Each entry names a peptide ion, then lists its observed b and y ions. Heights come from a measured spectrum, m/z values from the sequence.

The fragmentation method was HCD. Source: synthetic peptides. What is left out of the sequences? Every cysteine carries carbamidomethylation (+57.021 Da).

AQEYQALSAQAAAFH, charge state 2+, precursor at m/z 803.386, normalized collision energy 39
156.077 -- 87 = y1
200.103 -- 100 = b2
303.145 -- 40 = y2
329.146 -- 36 = b3
358.180 -- 9 = y7^2
374.182 -- 21 = y3
445.219 -- 14 = y4
492.209 -- 6 = b4
516.257 -- 10 = y5
644.315 -- 2 = y6
691.305 -- 1 = b6
715.352 -- 4 = y7
802.384 -- 6 = y8
915.468 -- 2 = y9
986.505 -- 2 = y10

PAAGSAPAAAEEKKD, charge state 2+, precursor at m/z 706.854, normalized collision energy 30
169.097 -- 62 = b2
240.134 -- 100 = b3
262.140 -- 40 = y2
297.156 -- 17 = b4
384.188 -- 7 = b5
390.235 -- 27 = y3
455.225 -- 29 = b6
519.277 -- 18 = y4
587.291 -- 18 = y12^2
622.810 -- 12 = y13^2
623.315 -- 13 = b8
640.336 -- 31 = b14^2
648.320 -- 12 = y5
694.352 -- 6 = b9
719.357 -- 10 = y6
894.432 -- 9 = b11
958.484 -- 34 = y9
1023.474 -- 12 = b12
1151.569 -- 7 = b13
1173.575 -- 48 = y12
1244.612 -- 54 = y13

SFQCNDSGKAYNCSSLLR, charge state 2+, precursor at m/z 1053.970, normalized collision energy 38
175.119 -- 33 = y1
235.108 -- 19 = b2
288.203 -- 11 = y2
363.166 -- 14 = b3
401.287 -- 8 = y3
488.319 -- 9 = y4
523.197 -- 4 = b4
575.351 -- 17 = y5
678.340 -- 3 = y12^2
735.382 -- 24 = y6
752.267 -- 3 = b6
792.875 -- 2 = y14^2
849.425 -- 42 = y7
872.891 -- 10 = y15^2
1012.488 -- 61 = y8
1083.525 -- 100 = y9
1095.452 -- 3 = b10
1211.620 -- 17 = y10
1268.642 -- 29 = y11
1355.674 -- 40 = y12
1470.701 -- 8 = y13
1584.744 -- 11 = y14

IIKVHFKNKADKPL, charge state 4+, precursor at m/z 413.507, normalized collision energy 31
132.102 -- 4 = y1
227.175 -- 6 = b2
229.155 -- 81 = y2
336.208 -- 5 = y6^2
354.210 -- 3 = y9^3
357.250 -- 10 = y3
393.229 -- 9 = y7^2
393.917 -- 1 = b10^3
399.896 -- 11 = y10^3
432.259 -- 4 = b11^3
432.919 -- 8 = y11^3
457.277 -- 8 = y8^2
472.277 -- 10 = y4
474.958 -- 4 = b12^3
475.617 -- 86 = y12^3
507.308 -- 7 = b13^3
513.312 -- 100 = y13^3
530.811 -- 18 = y9^2
543.314 -- 18 = y5
599.341 -- 53 = y10^2
647.885 -- 5 = b11^2
648.875 -- 54 = y11^2
671.409 -- 5 = y6
711.933 -- 1 = b12^2
712.922 -- 23 = y12^2
785.452 -- 5 = y7
913.547 -- 4 = y8
1060.615 -- 6 = y9
1197.674 -- 2 = y10

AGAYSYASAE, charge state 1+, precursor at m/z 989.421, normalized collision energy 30
148.060 -- 46 = y1
200.103 -- 83 = b3
219.098 -- 38 = y2
306.130 -- 62 = y3
363.166 -- 62 = b4
377.167 -- 38 = y4
450.198 -- 100 = b5
540.230 -- 38 = y5
613.262 -- 42 = b6
684.299 -- 38 = b7
771.331 -- 17 = b8

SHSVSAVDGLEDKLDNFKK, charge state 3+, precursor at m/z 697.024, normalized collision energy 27
147.113 -- 17 = y1
225.098 -- 83 = b2
312.130 -- 17 = b3
411.199 -- 6 = b4
446.766 -- 6 = y7^2
536.319 -- 11 = y4
651.346 -- 6 = y5
653.854 -- 22 = y11^2
668.336 -- 22 = b7
711.367 -- 11 = y12^2
764.430 -- 11 = y6
783.363 -- 11 = b8
796.420 -- 11 = y14^2
839.936 -- 28 = y15^2
889.470 -- 28 = y16^2
932.986 -- 100 = y17^2

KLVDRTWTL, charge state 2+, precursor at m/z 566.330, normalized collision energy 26
233.150 -- 10 = y2
450.259 -- 20 = b7^2
500.782 -- 50 = b8^2
676.378 -- 10 = y5
791.405 -- 20 = y6
890.473 -- 100 = y7
899.510 -- 10 = b7
1003.557 -- 90 = y8

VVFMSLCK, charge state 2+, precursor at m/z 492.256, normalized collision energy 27
147.113 -- 6 = y1
199.144 -- 33 = b2
307.143 -- 12 = y2
346.213 -- 6 = b3
393.188 -- 4 = y6^2
420.228 -- 4 = y3
507.260 -- 19 = y4
638.300 -- 16 = y5
785.368 -- 100 = y6
884.437 -- 11 = y7

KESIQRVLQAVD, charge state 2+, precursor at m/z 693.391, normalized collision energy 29
134.045 -- 2 = y1
233.113 -- 10 = y2
258.145 -- 7 = b2
304.150 -- 2 = y3
345.177 -- 3 = b3
371.714 -- 1 = b6^2
421.248 -- 3 = b7^2
432.209 -- 5 = y4
458.261 -- 2 = b4
477.790 -- 8 = b8^2
541.819 -- 41 = b9^2
545.293 -- 1 = y5
577.338 -- 100 = b10^2
586.320 -- 1 = b5
626.872 -- 64 = b11^2
742.421 -- 5 = b6
800.462 -- 5 = y7
841.489 -- 7 = b7
928.521 -- 7 = y8
954.573 -- 17 = b8
1041.605 -- 4 = y9
1082.632 -- 7 = b9
1128.637 -- 23 = y10
1153.669 -- 9 = b10
1257.680 -- 13 = y11

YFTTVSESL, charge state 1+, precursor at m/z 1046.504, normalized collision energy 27
219.134 -- 21 = y2
311.139 -- 81 = b2
412.187 -- 47 = b3
435.209 -- 32 = y4
513.234 -- 45 = b4
534.277 -- 28 = y5
612.303 -- 100 = b5
635.325 -- 40 = y6
699.335 -- 38 = b6
736.372 -- 34 = y7
828.377 -- 45 = b7
915.409 -- 32 = b8

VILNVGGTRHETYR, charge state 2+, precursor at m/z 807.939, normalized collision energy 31
175.119 -- 100 = y1
213.160 -- 80 = b2
326.244 -- 15 = b3
338.182 -- 12 = y2
439.230 -- 75 = y3
440.287 -- 25 = b4
510.254 -- 13 = y8^2
538.765 -- 14 = y9^2
539.355 -- 12 = b5
568.273 -- 16 = y4
588.299 -- 18 = y10^2
639.352 -- 10 = b12^2
645.321 -- 18 = y11^2
701.863 -- 20 = y12^2
705.331 -- 43 = y5
758.405 -- 22 = y13^2
910.547 -- 30 = b9
1076.523 -- 10 = y9
1176.648 -- 59 = b11
1440.759 -- 44 = b13

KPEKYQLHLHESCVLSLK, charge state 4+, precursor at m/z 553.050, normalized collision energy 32
147.113 -- 44 = y1
226.155 -- 10 = b2
260.197 -- 10 = y2
347.229 -- 21 = y3
355.198 -- 5 = b3
425.572 -- 5 = b10^3
460.313 -- 28 = y4
468.586 -- 8 = b11^3
497.597 -- 8 = b12^3
512.782 -- 5 = b8^2
536.776 -- 10 = y9^2
550.940 -- 5 = b13^3
559.381 -- 8 = y5
569.324 -- 8 = b9^2
583.963 -- 5 = b14^3
593.318 -- 5 = y10^2
619.001 -- 5 = y15^3
637.854 -- 13 = b10^2
646.356 -- 5 = b5
650.668 -- 10 = b16^3
661.848 -- 10 = y11^2
688.363 -- 13 = b17^3
694.366 -- 100 = y17^3
702.375 -- 13 = b11^2
718.390 -- 10 = y12^2
719.412 -- 18 = y6
745.891 -- 8 = b12^2
774.414 -- 10 = b6
806.444 -- 23 = y7
825.906 -- 10 = b13^2
863.951 -- 18 = y14^2
875.441 -- 13 = b14^2
927.998 -- 18 = y15^2
931.983 -- 5 = b15^2
935.487 -- 13 = y8
975.499 -- 5 = b16^2
992.520 -- 10 = y16^2
1072.546 -- 13 = y9

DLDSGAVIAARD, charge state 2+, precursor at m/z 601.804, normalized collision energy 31
229.118 -- 67 = b2
290.146 -- 8 = y2
344.145 -- 40 = b3
358.208 -- 2 = y7^2
361.183 -- 22 = y3
431.177 -- 9 = b4
432.220 -- 62 = y4
488.199 -- 6 = b5
545.304 -- 100 = y5
559.236 -- 24 = b6
644.373 -- 78 = y6
658.304 -- 12 = b7
715.410 -- 31 = y7
771.388 -- 2 = b8
772.431 -- 63 = y8
859.463 -- 67 = y9
974.490 -- 84 = y10